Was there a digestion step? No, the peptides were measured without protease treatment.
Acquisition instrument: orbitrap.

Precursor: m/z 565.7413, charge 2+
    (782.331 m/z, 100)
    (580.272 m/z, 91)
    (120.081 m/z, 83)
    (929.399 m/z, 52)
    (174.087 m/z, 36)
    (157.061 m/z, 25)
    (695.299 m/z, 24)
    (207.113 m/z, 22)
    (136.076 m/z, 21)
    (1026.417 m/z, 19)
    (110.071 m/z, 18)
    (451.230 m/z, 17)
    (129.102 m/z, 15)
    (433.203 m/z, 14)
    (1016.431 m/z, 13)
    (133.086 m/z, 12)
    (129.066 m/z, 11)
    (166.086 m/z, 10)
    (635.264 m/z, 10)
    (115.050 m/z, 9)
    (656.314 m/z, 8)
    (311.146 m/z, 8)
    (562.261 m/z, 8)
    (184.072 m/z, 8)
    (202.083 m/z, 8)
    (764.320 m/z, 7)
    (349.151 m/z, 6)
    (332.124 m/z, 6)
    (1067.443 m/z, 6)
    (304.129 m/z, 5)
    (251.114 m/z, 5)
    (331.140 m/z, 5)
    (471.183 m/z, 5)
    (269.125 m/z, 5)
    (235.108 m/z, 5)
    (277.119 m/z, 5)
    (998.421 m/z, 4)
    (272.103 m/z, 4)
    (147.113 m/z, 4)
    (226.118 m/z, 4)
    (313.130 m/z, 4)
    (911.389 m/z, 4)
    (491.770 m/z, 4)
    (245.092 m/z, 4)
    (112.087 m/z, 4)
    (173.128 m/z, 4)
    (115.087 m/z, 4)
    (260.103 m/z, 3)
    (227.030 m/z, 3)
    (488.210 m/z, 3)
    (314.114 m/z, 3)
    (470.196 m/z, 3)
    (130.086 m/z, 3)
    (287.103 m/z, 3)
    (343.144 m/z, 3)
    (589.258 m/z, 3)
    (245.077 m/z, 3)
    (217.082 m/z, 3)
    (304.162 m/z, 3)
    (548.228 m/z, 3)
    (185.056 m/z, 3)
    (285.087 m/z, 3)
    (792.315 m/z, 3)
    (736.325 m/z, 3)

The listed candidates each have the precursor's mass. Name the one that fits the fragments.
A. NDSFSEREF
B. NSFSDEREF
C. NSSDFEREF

Candidate B. Matched ions (b and y): 4 for A, 9 for B and 6 for C.

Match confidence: 0.99
Peaks accounted for: 112.087: Imm-R-17; 120.081: Imm-F; 166.086: y1; 174.087: a2; 184.072: b2-18; 185.056: b2-17; 202.083: b2; 207.113: int(SF-28); 217.082: int(DE-28); 235.108: int(SF); 245.077: int(DE); 277.119: y2-18; 331.140: b3-18; 332.124: b3-17; 349.151: b3; 451.230: y3; 488.210: int(SDER); 562.261: y4-18; 580.272: y4; 695.299: y5; 764.320: y6-18; 782.331: y6; 911.389: y7-18; 929.399: y7; 998.421: y8-18; 1016.431: y8